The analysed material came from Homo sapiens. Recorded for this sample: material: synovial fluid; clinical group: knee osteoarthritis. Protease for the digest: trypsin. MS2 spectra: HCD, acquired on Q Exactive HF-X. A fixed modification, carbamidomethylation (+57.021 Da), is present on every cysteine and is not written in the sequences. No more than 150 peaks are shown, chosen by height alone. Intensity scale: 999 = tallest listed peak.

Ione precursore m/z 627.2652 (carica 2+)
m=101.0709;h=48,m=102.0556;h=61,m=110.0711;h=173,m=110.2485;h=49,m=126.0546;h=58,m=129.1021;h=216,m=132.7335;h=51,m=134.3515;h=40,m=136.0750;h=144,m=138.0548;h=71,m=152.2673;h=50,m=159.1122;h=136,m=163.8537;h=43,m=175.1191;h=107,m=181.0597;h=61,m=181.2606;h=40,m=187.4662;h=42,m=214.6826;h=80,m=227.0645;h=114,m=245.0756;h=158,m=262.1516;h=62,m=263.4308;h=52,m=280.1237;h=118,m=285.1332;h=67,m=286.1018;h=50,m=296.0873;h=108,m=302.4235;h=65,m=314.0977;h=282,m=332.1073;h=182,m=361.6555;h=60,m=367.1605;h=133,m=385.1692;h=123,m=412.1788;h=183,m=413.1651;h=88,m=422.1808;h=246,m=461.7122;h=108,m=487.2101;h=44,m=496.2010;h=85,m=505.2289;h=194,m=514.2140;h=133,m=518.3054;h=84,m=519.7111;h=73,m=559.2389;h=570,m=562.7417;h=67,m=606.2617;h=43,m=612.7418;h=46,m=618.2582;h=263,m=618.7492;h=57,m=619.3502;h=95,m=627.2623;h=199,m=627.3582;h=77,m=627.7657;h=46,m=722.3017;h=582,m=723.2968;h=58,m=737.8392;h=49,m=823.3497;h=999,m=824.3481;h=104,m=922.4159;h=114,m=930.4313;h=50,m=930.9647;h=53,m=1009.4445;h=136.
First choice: EDSVTYHCSR (99%)
Modified residues: only the fixed ones
Explained intensity: 69%
Source protein: Complement factor B (CFB, P00751)
Location: 184-193
Species: Homo sapiens
Cleavage: one end was not made by the enzyme
Residues the ladder does not order: none
Peak identities:
a1: 102.0556
H immonium: 110.0711
Y immonium: 136.0750
y1: 175.1191
b2-H2O: 227.0645
b2: 245.0756
y2: 262.1516
b3-H2O: 314.0977
b3: 332.1073
y5 2+: 361.6555
y6 2+: 412.1788
b4-H2O: 413.1651
y3: 422.1808
y7 2+: 461.7122
y8 2+: 505.2289
b5-H2O: 514.2140
y4: 559.2389
y9 2+: 562.7417
parent-H2O 2+: 618.2582
parent-NH3 2+: 618.7492
parent 2+: 627.2623
parent 2+ 13C: 627.7657
y5: 722.3017
y6: 823.3497
y6 13C: 824.3481
y7: 922.4159
y8: 1009.4445